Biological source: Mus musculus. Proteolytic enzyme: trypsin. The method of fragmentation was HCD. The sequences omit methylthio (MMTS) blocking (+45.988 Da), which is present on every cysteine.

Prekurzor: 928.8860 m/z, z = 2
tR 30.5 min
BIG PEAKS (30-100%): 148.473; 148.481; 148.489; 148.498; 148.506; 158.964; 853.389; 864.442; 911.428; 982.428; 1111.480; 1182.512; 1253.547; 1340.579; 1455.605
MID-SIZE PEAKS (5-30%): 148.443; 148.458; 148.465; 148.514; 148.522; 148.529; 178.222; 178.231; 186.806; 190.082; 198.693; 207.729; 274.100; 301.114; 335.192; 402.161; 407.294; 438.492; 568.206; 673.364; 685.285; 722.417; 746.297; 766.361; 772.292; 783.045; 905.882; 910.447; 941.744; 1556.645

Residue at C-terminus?
That is lysine (K).

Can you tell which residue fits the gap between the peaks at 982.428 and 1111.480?
Gap of 129.052 observed, consistent with residue mass 129.043 for glutamate (E).

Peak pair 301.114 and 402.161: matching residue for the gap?
The difference is 101.047, which corresponds to threonine (T), residue mass 101.048.

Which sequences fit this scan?
DGQTDSAAEESSSQETSK (prob. 0.99)

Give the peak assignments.
335.192 y3+, 766.361 y7+, 853.389 y8+, 982.428 y9+, 1111.480 y10+, 1182.512 y11+, 1253.547 y12+, 1340.579 y13+, 1455.605 y14+, 1556.645 y15+, 301.114 b3+, 402.161 b4+, 746.297 b8+, 274.100 internal DSA

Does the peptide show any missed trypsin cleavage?
No missed cleavages.

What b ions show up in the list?
b3, b4 and b8.